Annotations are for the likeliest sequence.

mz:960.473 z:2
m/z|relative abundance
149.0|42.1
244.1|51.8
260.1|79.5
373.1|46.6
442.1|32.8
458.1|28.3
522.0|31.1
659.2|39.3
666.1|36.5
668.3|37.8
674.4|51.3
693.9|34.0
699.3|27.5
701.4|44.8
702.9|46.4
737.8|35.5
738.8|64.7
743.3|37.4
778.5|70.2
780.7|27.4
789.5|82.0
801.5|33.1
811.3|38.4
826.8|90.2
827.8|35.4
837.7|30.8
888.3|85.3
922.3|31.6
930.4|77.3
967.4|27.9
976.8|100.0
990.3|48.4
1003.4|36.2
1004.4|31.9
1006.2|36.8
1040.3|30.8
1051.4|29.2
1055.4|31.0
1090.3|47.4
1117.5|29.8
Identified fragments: 244.1 = y2 +PK; 888.3 = y8; 1003.4 = y9 +D; 260.1 = b2 +MQ; 373.1 = b3 +L; 659.2 = b6-NH3
Match: MQLTTTQLDNSNIDTPK (strong)
Chemical formula: C79H134N22O31S | Monoisotopic mass: 1918.9306 Da | Backbone bonds with an ion: 5 of 16 | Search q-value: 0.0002 | Source protein: Cobalamin synthesis protein, P47K (Tery_0441, Q119C4) | Location: 1-17 | Precursor neutral mass: 1918.931 Da | Residues whose order the peaks leave open: M1-Q2, T4-L8, N10-T15, P16-K17

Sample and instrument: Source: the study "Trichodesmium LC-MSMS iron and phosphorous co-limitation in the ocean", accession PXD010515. The sample was prepared from Trichodesmium erythraeum IMS101. The digest was prepared with trypsin. Spectra were acquired on Orbitrap Fusion. MS2 resolution: low (0.5 m/z tolerance).